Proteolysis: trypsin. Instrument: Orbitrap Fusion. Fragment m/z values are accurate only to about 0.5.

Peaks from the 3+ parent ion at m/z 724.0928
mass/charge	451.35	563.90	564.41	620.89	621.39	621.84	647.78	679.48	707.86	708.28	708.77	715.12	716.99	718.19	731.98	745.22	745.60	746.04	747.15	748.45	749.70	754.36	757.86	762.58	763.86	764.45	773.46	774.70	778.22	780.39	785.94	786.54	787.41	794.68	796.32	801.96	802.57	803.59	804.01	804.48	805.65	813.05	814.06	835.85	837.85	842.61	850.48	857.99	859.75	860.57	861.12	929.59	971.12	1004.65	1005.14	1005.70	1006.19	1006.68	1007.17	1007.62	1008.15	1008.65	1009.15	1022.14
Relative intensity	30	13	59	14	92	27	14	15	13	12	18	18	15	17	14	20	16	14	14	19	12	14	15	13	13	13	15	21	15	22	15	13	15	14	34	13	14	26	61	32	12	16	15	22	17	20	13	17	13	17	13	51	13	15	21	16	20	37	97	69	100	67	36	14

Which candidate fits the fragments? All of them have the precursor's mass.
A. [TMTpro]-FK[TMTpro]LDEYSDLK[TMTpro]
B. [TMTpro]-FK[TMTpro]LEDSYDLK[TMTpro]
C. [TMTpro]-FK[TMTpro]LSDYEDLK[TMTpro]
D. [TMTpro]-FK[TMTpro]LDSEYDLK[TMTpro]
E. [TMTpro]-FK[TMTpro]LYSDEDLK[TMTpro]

Final answer: B, [TMTpro]-FK[TMTpro]LEDSYDLK[TMTpro]. b and y ions that find a matching peak: 9 for A, 11 for B, 8 for C, 9 for D and 7 for E.

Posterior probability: 90%
Also possible: [TMTpro]-FK[TMTpro]VEESYDLK[TMTpro] - 10%
Fragment ions for the leading candidate: 621.39 = b5 2+, 804.01 = b8 2+, 564.41 = y2, 929.59 = y5, 451.35 = y1, 842.61 = y4, 679.48 = y3, 563.90 = b4 2+